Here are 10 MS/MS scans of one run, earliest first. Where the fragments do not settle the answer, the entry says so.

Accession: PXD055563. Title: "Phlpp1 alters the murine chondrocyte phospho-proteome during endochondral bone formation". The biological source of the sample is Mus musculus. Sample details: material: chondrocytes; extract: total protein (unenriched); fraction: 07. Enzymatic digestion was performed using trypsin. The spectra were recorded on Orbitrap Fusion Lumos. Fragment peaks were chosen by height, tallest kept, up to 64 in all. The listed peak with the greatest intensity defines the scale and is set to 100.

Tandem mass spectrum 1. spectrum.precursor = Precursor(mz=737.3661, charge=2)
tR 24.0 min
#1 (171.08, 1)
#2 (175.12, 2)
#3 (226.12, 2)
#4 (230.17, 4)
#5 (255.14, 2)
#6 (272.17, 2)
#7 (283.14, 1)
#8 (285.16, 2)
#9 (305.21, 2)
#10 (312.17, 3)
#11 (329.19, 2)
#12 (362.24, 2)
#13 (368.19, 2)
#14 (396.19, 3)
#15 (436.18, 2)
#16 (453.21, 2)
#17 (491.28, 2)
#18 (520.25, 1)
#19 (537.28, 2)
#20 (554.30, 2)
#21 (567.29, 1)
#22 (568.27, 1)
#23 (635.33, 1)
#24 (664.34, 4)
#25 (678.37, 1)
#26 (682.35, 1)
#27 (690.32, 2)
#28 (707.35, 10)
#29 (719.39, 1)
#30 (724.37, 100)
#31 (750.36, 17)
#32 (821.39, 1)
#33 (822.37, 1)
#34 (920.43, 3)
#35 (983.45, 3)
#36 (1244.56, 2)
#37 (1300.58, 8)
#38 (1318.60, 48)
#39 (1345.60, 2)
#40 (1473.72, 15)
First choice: [TMTpro]-GESGDP[Oxidation]GPQGPR
Match confidence: 75%
Other contenders: nothing close
Labelled peaks: 175.12 y1+, 272.17 y2+, 329.19 y3+, 554.30 y5+, 724.37 y7+, 983.45 y10+, 362.24 b1+, 491.28 b2+, 635.33 b4+, 750.36 b5+, 920.43 b7+, 255.14 y2-NH3+, 312.17 y3-NH3+, 537.28 y5-NH3+, 707.35 y7-NH3+, 821.39 y8-H2O+, 822.37 y8-NH3+, 1473.72 parent+, 171.08 int(P[Oxidation]G), 226.12 int(PQ), 283.14 int(GPQ), 396.19 int(P[Oxidation]GPQ), 453.21 int(P[Oxidation]GPQG), 305.21 tag ion

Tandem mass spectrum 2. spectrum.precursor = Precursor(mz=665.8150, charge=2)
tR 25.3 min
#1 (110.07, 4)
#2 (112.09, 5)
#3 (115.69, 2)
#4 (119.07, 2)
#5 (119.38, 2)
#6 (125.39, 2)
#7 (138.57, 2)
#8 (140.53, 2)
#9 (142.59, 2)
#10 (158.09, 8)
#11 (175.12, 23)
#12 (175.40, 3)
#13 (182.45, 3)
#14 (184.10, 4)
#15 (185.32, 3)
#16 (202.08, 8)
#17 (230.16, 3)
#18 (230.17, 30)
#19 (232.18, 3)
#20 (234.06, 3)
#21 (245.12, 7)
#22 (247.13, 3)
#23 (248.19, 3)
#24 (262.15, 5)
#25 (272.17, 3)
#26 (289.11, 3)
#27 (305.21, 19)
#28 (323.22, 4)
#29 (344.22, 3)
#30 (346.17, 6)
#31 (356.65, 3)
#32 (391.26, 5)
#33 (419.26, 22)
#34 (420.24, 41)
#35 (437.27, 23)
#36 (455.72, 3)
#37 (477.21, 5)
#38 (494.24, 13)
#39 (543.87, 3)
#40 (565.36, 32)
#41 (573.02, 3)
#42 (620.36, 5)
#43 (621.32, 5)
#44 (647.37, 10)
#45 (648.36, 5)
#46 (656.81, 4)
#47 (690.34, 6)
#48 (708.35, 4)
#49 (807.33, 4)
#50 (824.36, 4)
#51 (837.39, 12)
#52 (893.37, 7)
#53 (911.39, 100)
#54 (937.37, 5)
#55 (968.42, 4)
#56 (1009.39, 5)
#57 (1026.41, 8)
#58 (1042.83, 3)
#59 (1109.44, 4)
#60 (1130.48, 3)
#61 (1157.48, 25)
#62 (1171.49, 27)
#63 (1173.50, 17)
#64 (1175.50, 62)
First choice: [TMTpro]-N[Deamidated]SNSEMTSR
Match confidence: 99%
Other contenders: nothing close
Matched intensity: 44%
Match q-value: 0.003
Stretches of unproven order: none
Labelled peaks: 175.12 y1+, 262.15 y2+, 494.24 y4+, 824.36 y7+, 911.39 y8+, 420.24 b1+, 621.32 b3+, 708.35 b4+, 837.39 b5+, 968.42 b6+, 158.09 y1-NH3+, 245.12 y2-NH3+, 346.17 y3-NH3+, 477.21 y4-NH3+, 807.33 y7-NH3+, 893.37 y8-H2O+, 690.34 b4-H2O+, 656.81 parent-H2O++, 289.11 int(SNS), 112.09 imm. R-NH3, 305.21 tag ion

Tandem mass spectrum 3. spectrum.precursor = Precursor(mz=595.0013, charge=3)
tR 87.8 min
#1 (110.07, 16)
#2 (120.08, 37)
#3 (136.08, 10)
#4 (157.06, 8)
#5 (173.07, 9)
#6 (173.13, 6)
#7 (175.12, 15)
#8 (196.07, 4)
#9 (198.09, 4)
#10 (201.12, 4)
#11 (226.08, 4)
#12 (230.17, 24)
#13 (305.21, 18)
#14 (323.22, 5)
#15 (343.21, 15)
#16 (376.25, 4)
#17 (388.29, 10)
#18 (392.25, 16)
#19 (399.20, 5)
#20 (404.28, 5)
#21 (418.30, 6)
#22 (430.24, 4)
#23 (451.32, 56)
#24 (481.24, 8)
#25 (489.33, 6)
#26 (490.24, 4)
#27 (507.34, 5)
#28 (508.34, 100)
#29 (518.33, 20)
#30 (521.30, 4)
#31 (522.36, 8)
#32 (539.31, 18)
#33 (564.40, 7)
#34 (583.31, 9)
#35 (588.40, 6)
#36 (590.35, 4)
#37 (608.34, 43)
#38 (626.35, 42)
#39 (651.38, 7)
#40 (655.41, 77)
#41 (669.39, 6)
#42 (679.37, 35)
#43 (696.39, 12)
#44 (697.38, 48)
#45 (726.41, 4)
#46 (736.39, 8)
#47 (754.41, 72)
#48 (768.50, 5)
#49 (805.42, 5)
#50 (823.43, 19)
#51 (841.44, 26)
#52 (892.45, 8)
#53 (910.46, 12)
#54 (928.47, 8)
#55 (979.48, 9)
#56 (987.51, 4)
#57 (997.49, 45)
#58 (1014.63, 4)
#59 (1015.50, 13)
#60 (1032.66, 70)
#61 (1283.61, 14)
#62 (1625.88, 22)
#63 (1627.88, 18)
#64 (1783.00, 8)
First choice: [TMTpro]-SFSAGSSSLFGK[TMTpro]
Match confidence: 99%
Other contenders: nothing close
Matched intensity: 64%
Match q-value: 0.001
Stretches of unproven order: none
Labelled peaks: 451.32 y1+, 508.34 y2+, 655.41 y3+, 768.50 y4+, 392.25 b1+, 539.31 b2+, 626.35 b3+, 697.38 b4+, 754.41 b5+, 841.44 b6+, 928.47 b7+, 1015.50 b8+, 521.30 b2-H2O+, 608.34 b3-H2O+, 679.37 b4-H2O+, 736.39 b5-H2O+, 823.43 b6-H2O+, 910.46 b7-H2O+, 997.49 b8-H2O+, 669.39 a4+, 726.41 a5+, 987.51 a8+, 173.13 int(SL-CO), 201.12 int(SL), 120.08 imm. F, 305.21 tag ion

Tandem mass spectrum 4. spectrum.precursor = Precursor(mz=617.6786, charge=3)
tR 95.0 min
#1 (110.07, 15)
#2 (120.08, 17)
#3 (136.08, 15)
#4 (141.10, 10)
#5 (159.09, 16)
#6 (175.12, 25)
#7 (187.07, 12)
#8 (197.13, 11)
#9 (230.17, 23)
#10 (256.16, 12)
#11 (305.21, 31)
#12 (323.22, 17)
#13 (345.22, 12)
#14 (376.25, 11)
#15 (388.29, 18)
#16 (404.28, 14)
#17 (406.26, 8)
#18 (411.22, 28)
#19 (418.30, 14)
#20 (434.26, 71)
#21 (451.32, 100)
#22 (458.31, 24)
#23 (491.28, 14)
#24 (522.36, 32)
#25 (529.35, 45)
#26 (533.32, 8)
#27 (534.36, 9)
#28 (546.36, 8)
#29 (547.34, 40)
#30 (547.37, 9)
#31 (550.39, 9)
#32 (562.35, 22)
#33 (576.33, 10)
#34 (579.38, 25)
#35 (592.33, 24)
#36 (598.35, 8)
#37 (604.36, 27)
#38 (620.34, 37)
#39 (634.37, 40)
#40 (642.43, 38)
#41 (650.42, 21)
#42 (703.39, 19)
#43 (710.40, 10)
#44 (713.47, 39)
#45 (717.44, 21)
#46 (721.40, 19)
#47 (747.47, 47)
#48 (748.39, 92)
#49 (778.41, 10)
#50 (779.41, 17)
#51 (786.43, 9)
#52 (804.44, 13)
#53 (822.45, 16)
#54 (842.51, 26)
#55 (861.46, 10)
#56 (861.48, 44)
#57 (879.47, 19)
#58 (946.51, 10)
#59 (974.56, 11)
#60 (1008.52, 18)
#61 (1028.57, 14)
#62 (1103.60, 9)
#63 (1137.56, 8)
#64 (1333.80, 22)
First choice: [TMTpro]-EISSTGEEALALAVR at M+1
Match confidence: 99%
Other contenders: nothing close
Matched intensity: 38%
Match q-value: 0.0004
Stretches of unproven order: A13-V14
Labelled peaks: 175.12 y1+, 345.22 y3+, 458.31 y4+, 529.35 y5+, 642.43 y6+, 713.47 y7+, 842.51 y8+, 1028.57 y10+, 434.26 b1+, 547.34 b2+, 634.37 b3+, 721.40 b4+, 822.45 b5+, 879.47 b6+, 1008.52 b7+, 1137.56 b8+, 703.39 b4-H2O+, 804.44 b5-H2O+, 861.46 b6-H2O+, 406.26 a1+, 305.21 tag ion

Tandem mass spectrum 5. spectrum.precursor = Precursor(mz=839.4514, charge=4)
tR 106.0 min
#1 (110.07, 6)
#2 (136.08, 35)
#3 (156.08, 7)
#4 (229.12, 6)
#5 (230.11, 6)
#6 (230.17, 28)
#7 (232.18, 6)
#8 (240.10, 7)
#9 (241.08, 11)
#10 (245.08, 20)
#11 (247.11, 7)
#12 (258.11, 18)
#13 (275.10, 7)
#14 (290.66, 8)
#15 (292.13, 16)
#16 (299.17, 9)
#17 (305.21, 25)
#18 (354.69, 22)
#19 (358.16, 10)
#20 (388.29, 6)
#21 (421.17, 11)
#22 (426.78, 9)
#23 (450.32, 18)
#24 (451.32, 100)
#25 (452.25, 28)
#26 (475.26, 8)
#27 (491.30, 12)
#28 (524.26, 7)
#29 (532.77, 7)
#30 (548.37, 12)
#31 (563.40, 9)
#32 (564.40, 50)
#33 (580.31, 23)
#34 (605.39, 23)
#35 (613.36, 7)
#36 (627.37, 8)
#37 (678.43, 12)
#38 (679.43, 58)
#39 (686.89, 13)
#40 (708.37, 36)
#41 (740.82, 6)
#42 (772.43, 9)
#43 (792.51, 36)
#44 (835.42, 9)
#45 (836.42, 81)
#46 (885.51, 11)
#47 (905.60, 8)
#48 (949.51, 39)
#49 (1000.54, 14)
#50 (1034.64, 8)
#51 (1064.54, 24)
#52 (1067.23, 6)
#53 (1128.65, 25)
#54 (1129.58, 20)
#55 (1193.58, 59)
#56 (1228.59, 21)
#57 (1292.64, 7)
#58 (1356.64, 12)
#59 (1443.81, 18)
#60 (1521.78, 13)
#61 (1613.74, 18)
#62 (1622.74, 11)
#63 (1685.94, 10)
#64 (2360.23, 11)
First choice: [TMTpro]-K[TMTpro]DEFPFALEVQTLPQTC[Carbamidomethyl]DGPK[TMTpro] plus a sodium ion in place of a proton (+21.982 Da), site not determined
Match confidence: 90%
Other contenders: nothing close
Labelled peaks: 451.32 y1+, 548.37 y2+, 605.39 y3+, 1228.59 y8+, 835.42 y12++, 426.78 b2++, 491.30 b3++, 1128.65 b4+, 613.36 b5++, 686.89 b6++, 1443.81 b7+, 1685.94 b9+, 305.21 tag ion

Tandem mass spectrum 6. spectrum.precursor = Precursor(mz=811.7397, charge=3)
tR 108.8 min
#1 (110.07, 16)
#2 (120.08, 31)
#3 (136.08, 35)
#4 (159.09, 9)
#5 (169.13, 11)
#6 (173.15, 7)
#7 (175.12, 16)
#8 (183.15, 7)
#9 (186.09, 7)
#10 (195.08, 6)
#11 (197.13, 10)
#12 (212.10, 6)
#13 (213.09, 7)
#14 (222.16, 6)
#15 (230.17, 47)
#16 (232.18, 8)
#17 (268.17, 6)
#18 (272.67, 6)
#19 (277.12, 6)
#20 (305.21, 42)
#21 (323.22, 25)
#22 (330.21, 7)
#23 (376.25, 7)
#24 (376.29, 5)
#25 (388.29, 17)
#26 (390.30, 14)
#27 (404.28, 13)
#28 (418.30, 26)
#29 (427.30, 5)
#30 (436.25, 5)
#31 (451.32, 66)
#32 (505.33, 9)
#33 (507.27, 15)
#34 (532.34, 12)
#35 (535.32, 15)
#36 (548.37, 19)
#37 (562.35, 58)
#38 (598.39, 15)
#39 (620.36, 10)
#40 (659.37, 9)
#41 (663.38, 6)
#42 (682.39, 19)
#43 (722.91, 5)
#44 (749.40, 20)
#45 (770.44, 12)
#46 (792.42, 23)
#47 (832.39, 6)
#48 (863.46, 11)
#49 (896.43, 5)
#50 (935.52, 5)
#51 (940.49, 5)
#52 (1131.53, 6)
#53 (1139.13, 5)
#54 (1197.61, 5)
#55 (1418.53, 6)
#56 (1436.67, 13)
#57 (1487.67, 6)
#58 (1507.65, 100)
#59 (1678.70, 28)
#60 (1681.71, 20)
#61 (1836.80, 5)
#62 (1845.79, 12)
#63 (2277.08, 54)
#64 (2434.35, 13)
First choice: [TMTpro]-LNMEAINYMAADGDFK[TMTpro], carrying a sodium ion in place of a proton (+21.982 Da) at an undetermined site
Match confidence: 40%
Other contenders: nothing close
Labelled peaks: 451.32 y1+, 598.39 y2+, 418.30 b1+, 532.34 b2+, 663.38 b3+, 792.42 b4+, 863.46 b5+, 390.30 a1+, 120.08 imm. F, 136.08 imm. Y, 305.21 tag ion

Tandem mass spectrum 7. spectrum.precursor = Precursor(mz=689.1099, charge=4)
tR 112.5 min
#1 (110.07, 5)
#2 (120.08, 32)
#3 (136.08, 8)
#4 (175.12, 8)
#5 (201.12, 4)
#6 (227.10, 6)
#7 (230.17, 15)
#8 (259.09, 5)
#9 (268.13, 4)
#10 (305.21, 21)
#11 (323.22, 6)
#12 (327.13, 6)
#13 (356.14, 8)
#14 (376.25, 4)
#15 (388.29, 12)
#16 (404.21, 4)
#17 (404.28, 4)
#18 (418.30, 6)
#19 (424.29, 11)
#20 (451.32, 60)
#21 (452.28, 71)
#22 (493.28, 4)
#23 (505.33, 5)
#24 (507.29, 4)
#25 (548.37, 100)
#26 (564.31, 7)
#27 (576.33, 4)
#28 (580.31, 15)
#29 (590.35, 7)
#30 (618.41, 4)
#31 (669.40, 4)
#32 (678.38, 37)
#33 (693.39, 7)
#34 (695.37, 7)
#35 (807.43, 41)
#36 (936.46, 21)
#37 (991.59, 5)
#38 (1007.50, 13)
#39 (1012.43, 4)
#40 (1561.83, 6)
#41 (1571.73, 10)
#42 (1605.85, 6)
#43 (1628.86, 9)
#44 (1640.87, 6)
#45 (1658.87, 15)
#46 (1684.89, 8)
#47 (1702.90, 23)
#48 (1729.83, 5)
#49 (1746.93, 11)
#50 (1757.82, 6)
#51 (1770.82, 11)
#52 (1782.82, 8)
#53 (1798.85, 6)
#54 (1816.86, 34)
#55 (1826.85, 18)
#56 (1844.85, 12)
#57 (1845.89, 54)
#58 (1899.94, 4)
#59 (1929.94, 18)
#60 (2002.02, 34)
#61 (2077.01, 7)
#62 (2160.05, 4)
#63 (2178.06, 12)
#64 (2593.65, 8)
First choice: unidentified

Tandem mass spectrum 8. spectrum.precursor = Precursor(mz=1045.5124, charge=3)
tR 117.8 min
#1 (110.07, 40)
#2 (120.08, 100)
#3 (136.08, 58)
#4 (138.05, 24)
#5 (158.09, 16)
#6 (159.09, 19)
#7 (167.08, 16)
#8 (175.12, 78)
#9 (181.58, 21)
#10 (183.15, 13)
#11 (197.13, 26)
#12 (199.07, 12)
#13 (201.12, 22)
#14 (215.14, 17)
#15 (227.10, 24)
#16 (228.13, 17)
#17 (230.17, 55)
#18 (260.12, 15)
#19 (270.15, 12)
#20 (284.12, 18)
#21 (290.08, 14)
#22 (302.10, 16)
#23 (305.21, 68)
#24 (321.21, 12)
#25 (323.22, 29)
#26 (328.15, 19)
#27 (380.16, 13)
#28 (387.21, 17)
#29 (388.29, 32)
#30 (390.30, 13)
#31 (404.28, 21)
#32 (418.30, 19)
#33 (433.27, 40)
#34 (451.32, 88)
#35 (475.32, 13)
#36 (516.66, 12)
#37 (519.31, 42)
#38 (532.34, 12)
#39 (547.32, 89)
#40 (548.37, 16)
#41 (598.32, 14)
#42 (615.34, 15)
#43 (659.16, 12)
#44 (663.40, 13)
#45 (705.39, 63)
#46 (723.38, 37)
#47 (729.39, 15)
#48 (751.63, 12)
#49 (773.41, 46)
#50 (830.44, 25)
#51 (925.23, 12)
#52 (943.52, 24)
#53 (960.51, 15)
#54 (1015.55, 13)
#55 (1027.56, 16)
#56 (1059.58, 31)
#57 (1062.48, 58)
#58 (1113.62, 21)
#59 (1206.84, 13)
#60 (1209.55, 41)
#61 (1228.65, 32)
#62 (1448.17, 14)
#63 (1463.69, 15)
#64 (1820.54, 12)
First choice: [TMTpro]-QNPEC[Carbamidomethyl]EFYFSLDADAVLTNPETLR at M+1
Match confidence: 99%
Other contenders: nothing close
Matched intensity: 44%
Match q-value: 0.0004
Stretches of unproven order: P3-E4, C5-E6, Y8-A13, A15-V16, P20-L23
Labelled peaks: 175.12 y1+, 615.34 y5+, 729.39 y6+, 830.44 y7+, 943.52 y8+, 1113.62 y10+, 1228.65 y11+, 433.27 b1+, 547.32 b2+, 773.41 b4+, 1062.48 b6+, 1209.55 b7+, 158.09 y1-NH3+, 598.32 y5-NH3+, 302.10 int(DAD), 328.15 int(PET), 120.08 imm. F, 136.08 imm. Y, 305.21 tag ion

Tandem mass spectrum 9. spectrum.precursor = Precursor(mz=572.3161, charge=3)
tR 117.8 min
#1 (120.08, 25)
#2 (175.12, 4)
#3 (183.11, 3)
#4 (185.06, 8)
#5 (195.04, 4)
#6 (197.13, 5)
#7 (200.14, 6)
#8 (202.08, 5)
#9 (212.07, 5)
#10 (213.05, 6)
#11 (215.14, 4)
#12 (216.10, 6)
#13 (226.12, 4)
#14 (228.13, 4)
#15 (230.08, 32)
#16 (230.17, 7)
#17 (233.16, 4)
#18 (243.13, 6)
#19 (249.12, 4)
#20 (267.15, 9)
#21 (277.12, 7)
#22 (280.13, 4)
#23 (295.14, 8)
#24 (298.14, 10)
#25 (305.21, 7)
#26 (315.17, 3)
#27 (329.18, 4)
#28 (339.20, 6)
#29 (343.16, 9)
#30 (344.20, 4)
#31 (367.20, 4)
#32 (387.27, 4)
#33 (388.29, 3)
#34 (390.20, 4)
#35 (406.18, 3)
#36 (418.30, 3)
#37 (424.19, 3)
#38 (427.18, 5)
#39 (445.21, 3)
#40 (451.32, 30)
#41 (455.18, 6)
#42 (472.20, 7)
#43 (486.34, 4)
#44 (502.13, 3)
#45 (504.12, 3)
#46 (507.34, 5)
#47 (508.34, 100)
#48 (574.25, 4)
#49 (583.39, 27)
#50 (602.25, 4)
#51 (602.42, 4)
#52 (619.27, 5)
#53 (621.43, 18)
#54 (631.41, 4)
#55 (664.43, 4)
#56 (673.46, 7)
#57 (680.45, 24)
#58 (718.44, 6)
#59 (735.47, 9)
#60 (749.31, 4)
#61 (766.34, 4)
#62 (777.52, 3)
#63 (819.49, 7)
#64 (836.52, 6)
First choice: DNLEFFLTNLGK[TMTpro]
Match confidence: 99%
Other contenders: nothing close
Matched intensity: 69%
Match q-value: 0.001
Stretches of unproven order: D1-N2
Labelled peaks: 451.32 y1+, 508.34 y2+, 621.43 y3+, 735.47 y4+, 836.52 y5+, 230.08 b2+, 343.16 b3+, 472.20 b4+, 619.27 b5+, 766.34 b6+, 718.44 y4-NH3+, 819.49 y5-NH3+, 212.07 b2-H2O+, 213.05 b2-NH3+, 455.18 b4-NH3+, 602.25 b5-NH3+, 749.31 b6-NH3+, 202.08 a2+, 315.17 a3+, 197.13 int(LT-H2O), 200.14 int(NL-CO), 215.14 int(LT), 216.10 int(TN), 228.13 int(NL), 243.13 int(LE), 249.12 int(EF-CO), 267.15 int(FF-CO), 277.12 int(EF), 295.14 int(FF), 329.18 int(LTN), 390.20 int(LEF), 406.18 int(EFF-H2O), 424.19 int(EFF), 120.08 imm. F, 305.21 tag ion

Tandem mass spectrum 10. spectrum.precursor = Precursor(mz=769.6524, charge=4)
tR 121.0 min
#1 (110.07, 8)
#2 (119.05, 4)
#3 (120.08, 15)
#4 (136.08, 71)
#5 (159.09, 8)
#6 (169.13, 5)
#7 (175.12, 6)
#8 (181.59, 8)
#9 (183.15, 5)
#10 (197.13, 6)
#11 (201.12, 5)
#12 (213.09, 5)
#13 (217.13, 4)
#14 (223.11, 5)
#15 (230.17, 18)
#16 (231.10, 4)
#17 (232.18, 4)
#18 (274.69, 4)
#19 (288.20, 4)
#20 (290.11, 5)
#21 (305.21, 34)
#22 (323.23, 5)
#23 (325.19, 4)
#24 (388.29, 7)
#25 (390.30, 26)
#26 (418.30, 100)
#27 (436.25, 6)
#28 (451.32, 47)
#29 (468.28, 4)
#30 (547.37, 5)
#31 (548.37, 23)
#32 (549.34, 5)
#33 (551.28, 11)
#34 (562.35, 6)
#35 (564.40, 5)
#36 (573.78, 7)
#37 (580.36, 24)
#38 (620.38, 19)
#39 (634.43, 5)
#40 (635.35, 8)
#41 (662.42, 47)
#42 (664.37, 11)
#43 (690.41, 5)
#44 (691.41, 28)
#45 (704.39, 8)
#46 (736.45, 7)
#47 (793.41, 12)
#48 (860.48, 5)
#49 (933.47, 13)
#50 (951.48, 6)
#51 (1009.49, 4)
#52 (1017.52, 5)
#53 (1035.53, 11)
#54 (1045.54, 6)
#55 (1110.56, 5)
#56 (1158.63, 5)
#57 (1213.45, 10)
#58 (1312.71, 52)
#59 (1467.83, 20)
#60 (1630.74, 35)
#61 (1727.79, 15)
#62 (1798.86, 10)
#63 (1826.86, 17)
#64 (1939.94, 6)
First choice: [TMTpro]-IPFYGSYTEMDPVIIASEGVEK[TMTpro] plus a sodium ion in place of a proton (+21.982 Da), site not determined
Match confidence: 40%
Other contenders: nothing close
Labelled peaks: 451.32 y1+, 580.36 y2+, 736.45 y4+, 418.30 b1+, 662.42 b3+, 1630.74 b11+, 1727.79 b12+, 1826.86 b13+, 1939.94 b14+, 562.35 y2-H2O+, 390.30 a1+, 634.43 a3+, 1798.86 a13+, 169.13 int(PV-CO), 197.13 int(PV), 213.09 int(DP), 120.08 imm. F, 136.08 imm. Y, 305.21 tag ion